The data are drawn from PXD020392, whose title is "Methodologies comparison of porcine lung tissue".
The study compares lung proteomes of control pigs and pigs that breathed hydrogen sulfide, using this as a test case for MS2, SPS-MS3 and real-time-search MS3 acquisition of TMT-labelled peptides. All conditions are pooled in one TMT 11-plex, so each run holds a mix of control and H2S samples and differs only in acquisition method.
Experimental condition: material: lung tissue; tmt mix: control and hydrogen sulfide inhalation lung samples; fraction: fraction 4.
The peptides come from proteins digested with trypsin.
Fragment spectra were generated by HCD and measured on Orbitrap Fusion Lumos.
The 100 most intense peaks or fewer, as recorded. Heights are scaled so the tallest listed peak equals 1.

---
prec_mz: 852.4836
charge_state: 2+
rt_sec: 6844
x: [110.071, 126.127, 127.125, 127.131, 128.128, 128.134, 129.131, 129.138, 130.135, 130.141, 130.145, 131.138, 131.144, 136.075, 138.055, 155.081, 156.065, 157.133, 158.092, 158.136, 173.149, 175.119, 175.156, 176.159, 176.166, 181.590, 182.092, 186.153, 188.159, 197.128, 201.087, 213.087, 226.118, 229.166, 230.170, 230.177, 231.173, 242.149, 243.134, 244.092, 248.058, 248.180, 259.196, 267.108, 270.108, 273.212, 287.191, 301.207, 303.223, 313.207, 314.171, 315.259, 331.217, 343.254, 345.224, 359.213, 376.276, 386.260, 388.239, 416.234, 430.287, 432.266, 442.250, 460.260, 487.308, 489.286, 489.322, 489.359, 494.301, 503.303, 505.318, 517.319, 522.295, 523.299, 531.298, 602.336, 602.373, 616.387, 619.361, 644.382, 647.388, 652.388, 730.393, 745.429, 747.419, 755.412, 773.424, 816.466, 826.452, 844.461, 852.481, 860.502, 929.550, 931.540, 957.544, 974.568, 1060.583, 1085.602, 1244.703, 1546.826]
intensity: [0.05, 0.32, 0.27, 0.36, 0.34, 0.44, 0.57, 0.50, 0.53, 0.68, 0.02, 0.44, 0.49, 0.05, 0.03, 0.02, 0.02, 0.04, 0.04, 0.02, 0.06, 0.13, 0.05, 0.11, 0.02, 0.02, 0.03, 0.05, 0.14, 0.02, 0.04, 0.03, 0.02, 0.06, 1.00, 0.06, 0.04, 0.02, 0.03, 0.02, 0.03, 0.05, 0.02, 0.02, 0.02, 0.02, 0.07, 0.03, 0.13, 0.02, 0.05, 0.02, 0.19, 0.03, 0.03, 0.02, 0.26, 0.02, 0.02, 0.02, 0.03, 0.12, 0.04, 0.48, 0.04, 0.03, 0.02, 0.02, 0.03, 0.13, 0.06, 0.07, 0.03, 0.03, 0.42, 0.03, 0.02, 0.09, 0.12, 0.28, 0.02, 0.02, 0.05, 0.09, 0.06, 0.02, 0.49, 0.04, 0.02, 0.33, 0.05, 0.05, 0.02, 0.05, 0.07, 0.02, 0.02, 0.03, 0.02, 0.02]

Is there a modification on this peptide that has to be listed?
Yes, the peptide has a TMT 6/10/11-plex tag on the N-terminus and a TMT 6/10/11-plex tag on K11.

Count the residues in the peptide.
It contains 11 residues.

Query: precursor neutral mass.
Take the m/z, subtract 1.00728, multiply what remains by 2, and you get 1702.953 Da.

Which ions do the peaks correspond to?
y1 (376.276); y2 (505.318); y3 (619.361); y4 (747.419); y5 (860.502); y6 (931.540); y7 (1060.583); y9 (1244.703); b1 (331.217); b2 (460.260); b3 (531.298); b4 (644.382); b5 (773.424); b6 (844.461); b7 (957.544); b8 (1085.602); y2-H2O (487.308); y3-NH3 (602.336); y4-NH3 (730.393); b2-H2O (442.250); b5-H2O (755.412); b6-H2O (826.452); a1 (303.223); a2 (432.266); a3 (503.303); a4 (616.387); a5 (745.429); a6 (816.466); a7 (929.550); precursor^2+ (852.481); int. EA (201.087); int. LQ (242.149); int. LE (243.134); int. NE (244.092); int. EAL (314.171); cleaved tag (230.170); reporter ion (126.127); reporter ion (127.125); reporter ion (127.131); reporter ion (128.128); reporter ion (128.134); reporter ion (129.131); reporter ion (129.138); reporter ion (130.135); reporter ion (130.141); reporter ion (130.145); reporter ion (131.138); reporter ion (131.144); cleaved tag 13C (231.173)

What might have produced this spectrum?
[+229.1629]-TEALEALQNEK[+229.1629], 99%

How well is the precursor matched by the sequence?
The mass error is +1.1 ppm, as the calculated m/z is 852.4826.

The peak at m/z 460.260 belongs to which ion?
At m/z 460.260: b2, corresponding to the first 2 residues (TE), charge 1+.

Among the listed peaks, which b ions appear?
b1, b2, b3, b4, b5, b6, b7 and b8.